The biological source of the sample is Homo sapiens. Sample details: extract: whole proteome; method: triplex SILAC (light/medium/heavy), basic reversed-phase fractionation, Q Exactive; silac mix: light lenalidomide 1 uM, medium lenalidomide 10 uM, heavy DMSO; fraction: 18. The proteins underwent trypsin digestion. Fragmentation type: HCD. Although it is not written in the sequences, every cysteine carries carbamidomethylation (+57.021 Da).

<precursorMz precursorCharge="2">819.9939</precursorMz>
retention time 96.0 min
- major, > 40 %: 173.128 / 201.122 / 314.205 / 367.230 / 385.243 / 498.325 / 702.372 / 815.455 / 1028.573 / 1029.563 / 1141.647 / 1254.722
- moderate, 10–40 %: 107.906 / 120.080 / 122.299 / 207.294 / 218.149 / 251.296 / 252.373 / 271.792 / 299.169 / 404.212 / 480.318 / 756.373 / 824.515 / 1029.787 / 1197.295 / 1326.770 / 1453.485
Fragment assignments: 218.149 y2, 404.212 y4, 702.372 y7, 815.455 y8, 1028.573 y10, 1141.647 y11, 1254.722 y12, 201.122 b2, 314.205 b3, 385.243 b4, 498.325 b5, 824.515 b8, 367.230 b4-H2O, 480.318 b5-H2O, 173.128 a2, 299.169 int(LNA)
Possible identities:
1. SLLALINVLNALADAK (prob. 99%)
PTMs: none
Molecular formula: C74H131N19O22
Calculated mass: 1637.9716 Da
Error: +1.0 ppm
Bond coverage: 9 of 15
Species: Homo sapiens
Order taken from the database: S1-L2, N7-V8, N10-L12, A13-D14, A15-K16